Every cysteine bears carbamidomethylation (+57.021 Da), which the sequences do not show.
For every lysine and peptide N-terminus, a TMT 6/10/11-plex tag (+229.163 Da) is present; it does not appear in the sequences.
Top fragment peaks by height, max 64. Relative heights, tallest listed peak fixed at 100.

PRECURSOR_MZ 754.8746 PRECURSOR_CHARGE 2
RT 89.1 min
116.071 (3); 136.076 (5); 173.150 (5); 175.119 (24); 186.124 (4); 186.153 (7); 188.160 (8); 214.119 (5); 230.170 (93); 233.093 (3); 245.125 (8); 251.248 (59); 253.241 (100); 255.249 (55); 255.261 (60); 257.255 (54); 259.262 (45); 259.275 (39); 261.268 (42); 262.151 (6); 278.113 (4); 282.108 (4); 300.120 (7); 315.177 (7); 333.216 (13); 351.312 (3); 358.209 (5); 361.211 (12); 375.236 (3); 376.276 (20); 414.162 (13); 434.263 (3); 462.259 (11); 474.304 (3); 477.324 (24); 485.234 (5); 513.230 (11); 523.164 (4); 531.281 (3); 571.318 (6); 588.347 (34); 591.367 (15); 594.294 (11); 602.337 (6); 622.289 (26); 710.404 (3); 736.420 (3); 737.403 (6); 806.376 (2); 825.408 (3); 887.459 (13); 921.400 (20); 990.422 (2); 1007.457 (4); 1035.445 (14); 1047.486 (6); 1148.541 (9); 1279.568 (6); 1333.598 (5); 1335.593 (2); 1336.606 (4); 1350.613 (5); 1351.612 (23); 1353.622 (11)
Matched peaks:
- y1, 175.12
- whole tag, 230.17
- y2-NH3, 245.13
- y2, 262.15
- internal PSD-H2O, 282.11
- internal PSD, 300.12
- a1, 333.22
- y3-NH3, 358.21
- b1, 361.21
- y3, 375.24
- internal PSDN, 414.16
- a2, 434.26
- b2, 462.26
- y4, 474.30
- internal PSDNV, 513.23
- y5-NH3, 571.32
- y5, 588.35
- a3, 594.29
- b3, 622.29
- b5, 806.38
- y8, 887.46
- b6, 921.40
- a7, 1007.46
- b7, 1035.45
- y9, 1047.49
- y10, 1148.54
Proposed peptide: MTCPSDNVLSR (prob. 99%)
Formula: C58[13C]4H106N17[15N]O21S2
Precursor error: +1.4 ppm
Backbone bonds with an ion: 9 of 10
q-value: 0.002
Observed mass: 1507.735 Da
Order not fixed by the main ion series: P4-S5

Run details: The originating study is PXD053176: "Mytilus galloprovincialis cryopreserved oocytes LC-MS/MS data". Sample species: Mytilus galloprovincialis. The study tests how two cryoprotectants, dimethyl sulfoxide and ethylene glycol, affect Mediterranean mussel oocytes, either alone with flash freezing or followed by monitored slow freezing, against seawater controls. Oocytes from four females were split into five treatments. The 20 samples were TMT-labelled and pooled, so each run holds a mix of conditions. The sample: material: oocytes; multiplexed conditions: seawater control, DMSO 1.5 M, ethylene glycol 1.5 M, each cryoprotectant with flash freezing or monitored slow freezing; fraction: 4. The digesting enzyme was trypsin. Data acquired on LTQ Orbitrap Elite.